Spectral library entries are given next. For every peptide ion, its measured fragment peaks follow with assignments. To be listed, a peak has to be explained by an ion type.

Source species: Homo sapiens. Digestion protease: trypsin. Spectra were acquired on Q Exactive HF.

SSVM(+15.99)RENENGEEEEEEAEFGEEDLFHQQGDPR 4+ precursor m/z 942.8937
(110.071,0.02) [immonium H]
(120.081,0.04) [immonium F]
(147.077,0.02) [a2]
(175.071,0.02) [b2]
(175.119,0.09) [y1]
(187.072,0.04) [int. GE]
(201.087,0.04) [int. EA]
(213.087,0.02) [int. DP]
(241.082,0.07) [int. EE-H2O]
(255.145,0.02) [y2-NH3]
(256.128,0.02) [b3-H2O]
(259.093,0.08) [int. EE]
(272.172,1.00) [y2]
(301.115,0.01) [int. ENG]
(312.119,0.01) [int. EEA-H2O]
(316.115,0.01) [int. GEE]
(330.131,0.02) [int. EEA]
(370.125,0.04) [int. EEE-H2O]
(388.136,0.04) [int. EEE]
(552.221,0.01) [b10-NH3 2+]
(560.739,0.03) [b10 2+]
(572.283,0.02) [y5]
(577.283,0.02) [b5]
(616.751,0.02) [b11-NH3 2+]
(625.262,0.02) [b11 2+]
(681.271,0.02) [b12-NH3 2+]
(689.778,0.02) [b12 2+]
(700.341,0.04) [y6]
(706.317,0.03) [b6]
(745.794,0.02) [b13-NH3 2+]
(764.347,0.04) [y13 2+]
(820.364,0.04) [b7]
(837.400,0.07) [y7]
(837.878,0.07) [y14 2+]
(893.406,0.02) [y15-H2O 2+]
(932.386,0.01) [b8-NH3]
(937.934,0.05) [y16 2+]
(949.404,0.06) [b8]
(984.464,0.04) [y8]
(993.437,0.01) [y17-H2O 2+]
(999.450,0.02) [b9-CH4SO]
(1002.438,0.04) [y17 2+]
(1063.452,0.05) [b9]
(1066.976,0.02) [y18 2+]
(1097.551,0.02) [y9]
(1120.479,0.02) [b10]
(1131.495,0.02) [y19 2+]
(1185.511,0.03) [b11-CH4SO]
(1212.587,0.02) [y10]
(1232.506,0.02) [b11-NH3]
(1249.511,0.07) [b11]
(1251.528,0.01) [y21-H2O 2+]
(1378.563,0.04) [b12]
(1507.609,0.02) [b13]
(1527.679,0.02) [y13]
(1674.757,0.01) [y14]
Chance of being right: 99%

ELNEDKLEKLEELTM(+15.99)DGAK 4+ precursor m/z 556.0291
(129.102,1.00) [y1-H2O]
(130.087,0.21) [y1-NH3]
(147.113,0.42) [y1]
(201.124,0.18) [y2-NH3]
(215.139,0.47) [a2]
(218.151,0.08) [y2]
(225.124,0.13) [b2-H2O]
(243.135,0.15) [b2]
(275.172,0.28) [y3]
(339.166,0.15) [b3-H2O]
(372.185,0.06) [y4-H2O]
(390.199,0.21) [y4]
(473.237,0.22) [y5-CH4SO]
(537.234,0.22) [y5]
(574.283,0.25) [y6-CH4SO]
(638.279,0.29) [y6]
(662.351,0.07) [b11-H2O 2+]
(711.342,0.10) [b6-H2O]
(726.874,0.06) [b12-H2O 2+]
(751.361,0.12) [y7]
(816.407,0.09) [y8-CH4SO]
(868.448,0.06) [y15 2+]
(953.462,0.16) [b8-H2O]
(1009.457,0.08) [y9]
Chance of being right: 99%